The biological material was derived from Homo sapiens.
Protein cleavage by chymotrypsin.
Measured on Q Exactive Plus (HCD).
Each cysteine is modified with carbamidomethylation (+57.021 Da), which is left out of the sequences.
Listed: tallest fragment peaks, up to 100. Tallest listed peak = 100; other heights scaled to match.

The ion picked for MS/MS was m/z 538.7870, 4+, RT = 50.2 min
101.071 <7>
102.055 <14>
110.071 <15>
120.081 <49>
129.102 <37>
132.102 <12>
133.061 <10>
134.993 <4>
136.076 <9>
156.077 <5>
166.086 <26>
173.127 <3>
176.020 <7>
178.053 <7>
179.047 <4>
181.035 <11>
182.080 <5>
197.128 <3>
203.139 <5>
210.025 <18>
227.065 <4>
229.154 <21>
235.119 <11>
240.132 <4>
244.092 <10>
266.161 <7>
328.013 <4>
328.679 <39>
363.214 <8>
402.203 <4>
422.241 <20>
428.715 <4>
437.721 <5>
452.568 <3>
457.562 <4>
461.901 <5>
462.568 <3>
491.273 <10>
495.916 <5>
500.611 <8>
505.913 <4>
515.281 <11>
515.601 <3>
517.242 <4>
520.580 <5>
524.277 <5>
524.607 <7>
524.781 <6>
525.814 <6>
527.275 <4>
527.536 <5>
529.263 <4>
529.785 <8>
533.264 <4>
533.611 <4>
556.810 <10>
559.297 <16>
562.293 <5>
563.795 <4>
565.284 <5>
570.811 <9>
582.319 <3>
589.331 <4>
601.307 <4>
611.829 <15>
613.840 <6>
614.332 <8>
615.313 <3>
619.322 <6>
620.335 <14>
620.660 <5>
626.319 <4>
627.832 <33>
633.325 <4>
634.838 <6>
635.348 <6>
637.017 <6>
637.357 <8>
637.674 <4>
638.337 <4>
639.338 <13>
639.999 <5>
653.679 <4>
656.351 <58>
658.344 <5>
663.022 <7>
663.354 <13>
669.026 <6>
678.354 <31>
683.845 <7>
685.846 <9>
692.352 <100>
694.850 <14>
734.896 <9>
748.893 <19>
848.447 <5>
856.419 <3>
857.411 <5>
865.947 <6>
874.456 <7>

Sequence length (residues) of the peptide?
Its length is 18 residues.

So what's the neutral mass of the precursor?
The m/z less the proton mass (1.00728), all multiplied by 4, is 2151.119 Da.

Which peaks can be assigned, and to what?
[(166.086, "y_1+ +F"), (422.241, "y_4+ +KGA"), (559.297, "y_5+ +H"), (656.351, "y_6+ +P"), (328.679, "y_6++"), (637.017, "y_16+++"), (244.092, "b_2+ +DQ"), (614.332, "b_5+ +IRT"), (563.795, "b_9++"), (627.832, "b_10++ +Q"), (692.352, "b_11++ +E"), (461.901, "b_11+++"), (748.893, "b_12++ +I"), (865.947, "b_14++ +PH"), (620.335, "b_15+++ +K"), (639.338, "b_16+++ +G"), (663.022, "b_17+++ +A"), (227.065, "b_2-NH3+"), (619.322, "b_10-NH3++"), (683.845, "b_11-NH3++"), (235.119, "internal PH"), (266.161, "internal HK"), (363.214, "internal PHK"), (491.273, "internal PHKGA"), (101.071, "imm(Q)"), (102.055, "imm(E)"), (110.071, "imm(H)"), (120.081, "imm(F)"), (637.357, "y_16+++ 13C"), (663.354, "b_17+++ 13C")]

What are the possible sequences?
DQIRTIERNQEIPHKGAF
Reliability: 0.99

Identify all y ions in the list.
y1, y4, y5, y6 and y16.

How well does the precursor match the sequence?
The theoretical value, m/z 538.7869, yields a relative error of +0.2 ppm.